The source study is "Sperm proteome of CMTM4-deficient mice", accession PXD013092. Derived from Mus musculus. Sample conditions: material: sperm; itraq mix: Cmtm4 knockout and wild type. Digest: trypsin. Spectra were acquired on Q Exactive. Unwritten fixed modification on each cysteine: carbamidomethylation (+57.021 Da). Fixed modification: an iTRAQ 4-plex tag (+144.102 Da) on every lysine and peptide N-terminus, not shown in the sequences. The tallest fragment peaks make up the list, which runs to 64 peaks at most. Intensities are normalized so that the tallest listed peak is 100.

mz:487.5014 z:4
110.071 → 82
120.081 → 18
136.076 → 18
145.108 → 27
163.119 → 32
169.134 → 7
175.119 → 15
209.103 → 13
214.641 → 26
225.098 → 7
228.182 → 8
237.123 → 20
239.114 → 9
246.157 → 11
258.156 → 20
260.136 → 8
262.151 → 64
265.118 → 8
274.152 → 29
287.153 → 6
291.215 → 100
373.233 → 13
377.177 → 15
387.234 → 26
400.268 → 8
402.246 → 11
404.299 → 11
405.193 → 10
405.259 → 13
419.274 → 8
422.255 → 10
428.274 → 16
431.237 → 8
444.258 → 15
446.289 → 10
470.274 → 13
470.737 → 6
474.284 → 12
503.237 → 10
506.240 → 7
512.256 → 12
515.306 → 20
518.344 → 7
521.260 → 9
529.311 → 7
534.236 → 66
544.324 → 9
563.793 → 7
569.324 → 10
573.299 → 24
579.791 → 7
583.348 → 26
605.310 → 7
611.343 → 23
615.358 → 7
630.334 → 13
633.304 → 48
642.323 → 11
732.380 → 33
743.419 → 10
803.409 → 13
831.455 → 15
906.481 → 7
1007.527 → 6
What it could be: {"EMEVVAHTYLDSHK": "confident, 99%"}
Calculated monoisotopic mass: 1945.9811 Da; Precursor mass error: -2.4 ppm; Intensity explained: 55%; Protein match: Cilia- and flagella-associated protein 161 (Cfap161, Q6P8Y0); Taxon: Mus musculus; Observed mass: 1945.976 Da; Order taken from the database: V5-A6
Marked peaks:
m/z 291.215: y1
m/z 428.274: y2
m/z 214.641: y2++
m/z 515.306: y3
m/z 258.156: y3++
m/z 630.334: y4
m/z 743.419: y5
m/z 906.481: y6
m/z 1007.527: y7
m/z 274.152: b1
m/z 405.193: b2
m/z 534.236: b3
m/z 633.304: b4
m/z 803.409: b6
m/z 470.737: b7++
m/z 521.260: b8++
m/z 563.793: y8-H2O++
m/z 512.256: b8-H2O++
m/z 246.157: a1
m/z 506.240: a3
m/z 605.310: a4
m/z 209.103: internal AH
m/z 225.098: internal SH
m/z 237.123: internal TY-CO
m/z 239.114: internal HT
m/z 265.118: internal TY
m/z 110.071: immonium H
m/z 136.076: immonium Y
m/z 145.108: tag ion